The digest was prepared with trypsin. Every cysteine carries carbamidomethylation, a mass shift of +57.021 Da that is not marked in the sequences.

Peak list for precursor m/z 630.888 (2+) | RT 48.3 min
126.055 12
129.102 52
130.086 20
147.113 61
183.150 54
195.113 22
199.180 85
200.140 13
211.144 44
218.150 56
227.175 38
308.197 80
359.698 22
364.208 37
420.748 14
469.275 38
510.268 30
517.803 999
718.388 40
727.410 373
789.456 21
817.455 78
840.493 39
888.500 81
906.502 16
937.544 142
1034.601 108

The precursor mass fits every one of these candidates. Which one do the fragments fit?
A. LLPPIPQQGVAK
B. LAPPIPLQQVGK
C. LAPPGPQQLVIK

Best fit: A

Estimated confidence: 0.99
Interpreted peaks: 517.80 is y10²⁺, 727.41 is y7, 937.54 is y9, 1034.60 is y10, 199.18 is a2, 308.20 is internal LPP, 147.11 is y1, 218.15 is y2, 183.15 is internal LP-CO, 129.10 is y1-H2O, 211.14 is internal LP, 840.49 is y8, 469.28 is y9²⁺, 227.18 is b2, 364.21 is y7²⁺, 510.27 is internal PQQGV, 195.11 is internal PP, 130.09 is y1-NH3, 420.75 is y8²⁺, 200.14 is y2-H2O